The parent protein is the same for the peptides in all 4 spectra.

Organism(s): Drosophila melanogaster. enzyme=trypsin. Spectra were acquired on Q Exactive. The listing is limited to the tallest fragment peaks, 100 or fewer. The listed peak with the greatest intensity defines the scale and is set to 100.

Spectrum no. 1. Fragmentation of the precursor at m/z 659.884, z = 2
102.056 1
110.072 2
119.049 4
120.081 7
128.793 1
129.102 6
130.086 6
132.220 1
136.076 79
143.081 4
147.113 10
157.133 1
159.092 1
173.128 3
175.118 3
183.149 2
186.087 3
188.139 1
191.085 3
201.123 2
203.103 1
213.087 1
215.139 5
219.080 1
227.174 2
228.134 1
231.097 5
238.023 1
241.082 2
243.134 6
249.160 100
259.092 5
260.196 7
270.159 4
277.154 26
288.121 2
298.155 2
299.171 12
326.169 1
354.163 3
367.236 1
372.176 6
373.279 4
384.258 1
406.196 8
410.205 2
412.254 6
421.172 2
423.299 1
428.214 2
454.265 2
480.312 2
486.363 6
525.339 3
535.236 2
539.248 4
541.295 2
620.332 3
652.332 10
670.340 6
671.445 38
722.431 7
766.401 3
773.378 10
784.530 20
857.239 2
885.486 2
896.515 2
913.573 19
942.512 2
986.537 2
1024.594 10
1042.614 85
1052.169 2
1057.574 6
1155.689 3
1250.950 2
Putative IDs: {"YIEELGQLLIK": 0.99}
Peak annotations:
a2	249.160
y9	1042.614
imm(Y)	136.076
y6	671.445
b2	277.154
y7	784.530
y8	913.573
internal-LGQ	299.171
y1	147.113
y9-H2O	1024.594
b3	406.196
y2	260.196
y1-H2O	129.102
y1-NH3	130.086
y4	486.363
internal-IE	243.134
internal-IEE	372.176
internal-LGQL	412.254
internal-IE-CO	215.139
internal-EE	259.092
internal-EE-CO	231.097
y3	373.279
internal-GQ	186.087
internal-IEE-H2O	354.163
y10	1155.689
internal-EE-H2O	241.082
internal-LL	227.174
b4	535.236
internal-ELGQ	428.214
y7-NH3^2	384.258
imm(E)	102.056

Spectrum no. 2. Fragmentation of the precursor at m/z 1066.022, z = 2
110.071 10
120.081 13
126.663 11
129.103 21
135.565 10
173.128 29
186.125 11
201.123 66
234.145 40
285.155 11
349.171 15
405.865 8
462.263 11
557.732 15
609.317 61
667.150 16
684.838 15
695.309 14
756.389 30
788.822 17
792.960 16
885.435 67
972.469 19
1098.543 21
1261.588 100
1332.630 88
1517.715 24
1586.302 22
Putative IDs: {"SLIGNENAAYNVEFFLDSK": 0.99}
Peak annotations:
y10	1261.588
y11	1332.630
y7	885.435
b2	201.123
y5	609.317
y2	234.145
y6	756.389
a2	173.128
y13	1517.715
y9	1098.543
y1-H2O	129.103
y3	349.171
imm(F)	120.081
y4	462.263
internal-IGN	285.155

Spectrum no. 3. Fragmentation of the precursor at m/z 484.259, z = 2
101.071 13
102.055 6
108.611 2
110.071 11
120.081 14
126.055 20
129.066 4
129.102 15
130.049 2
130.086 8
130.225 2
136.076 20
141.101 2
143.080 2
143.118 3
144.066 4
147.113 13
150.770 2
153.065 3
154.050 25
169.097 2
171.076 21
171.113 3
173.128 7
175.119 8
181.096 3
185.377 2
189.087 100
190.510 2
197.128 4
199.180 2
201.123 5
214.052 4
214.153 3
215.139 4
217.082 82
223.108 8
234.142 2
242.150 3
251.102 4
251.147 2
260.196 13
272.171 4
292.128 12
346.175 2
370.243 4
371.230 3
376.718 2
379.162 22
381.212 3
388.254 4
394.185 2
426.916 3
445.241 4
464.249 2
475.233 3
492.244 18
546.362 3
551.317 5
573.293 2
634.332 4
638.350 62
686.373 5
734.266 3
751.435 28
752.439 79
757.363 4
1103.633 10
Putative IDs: {"SEISYQIK": 0.99}
Peak annotations:
a2	189.087
b2	217.082
y5	638.350
y6	751.435
internal-SYQ	379.162
imm(Y)	136.076
internal-ISYQ	492.244
y1-H2O	129.102
y2	260.196
imm(Q)	101.071
y1	147.113
internal-YQ	292.128
y1-NH3	130.086
internal-SY-CO	223.108
internal-IS-CO	173.128
imm(E)	102.055
y4	551.317
internal-IS	201.123
internal-SY	251.102
y3-H2O	370.243
y3	388.254
y3-NH3	371.230
internal-QI	242.150
internal-QI-CO	214.153

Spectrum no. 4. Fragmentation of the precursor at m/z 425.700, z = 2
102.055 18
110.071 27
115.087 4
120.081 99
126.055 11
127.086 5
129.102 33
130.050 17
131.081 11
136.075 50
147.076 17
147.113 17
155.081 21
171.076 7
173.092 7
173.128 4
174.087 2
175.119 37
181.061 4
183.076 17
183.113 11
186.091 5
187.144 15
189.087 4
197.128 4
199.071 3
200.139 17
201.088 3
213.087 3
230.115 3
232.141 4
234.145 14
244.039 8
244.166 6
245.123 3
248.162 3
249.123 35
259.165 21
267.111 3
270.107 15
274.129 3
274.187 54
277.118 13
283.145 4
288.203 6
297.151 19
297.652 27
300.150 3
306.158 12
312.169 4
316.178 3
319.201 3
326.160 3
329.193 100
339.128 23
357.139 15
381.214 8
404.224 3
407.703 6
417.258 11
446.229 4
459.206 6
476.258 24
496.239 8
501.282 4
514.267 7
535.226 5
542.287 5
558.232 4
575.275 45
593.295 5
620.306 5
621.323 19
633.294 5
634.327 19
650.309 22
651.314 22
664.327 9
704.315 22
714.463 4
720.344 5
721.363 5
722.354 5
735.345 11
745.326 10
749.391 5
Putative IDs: {"EAGPDFSK": 0.99}
Peak annotations:
imm(F)	120.081
y5-H2O	575.275
y1-H2O	129.102
y7-NH3	704.315
y6	650.309
y5^2	297.151
a1	102.055
b2-H2O	183.076
y1	147.113
internal-GPD	270.107
y2	234.145
y4	496.239
y3	381.214
a2	173.092
y7	721.363
y6-NH3	633.294
y5	593.295
a3	230.115
b2	201.088

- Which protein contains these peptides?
  Apolipophorins (apolpp, Q9V496).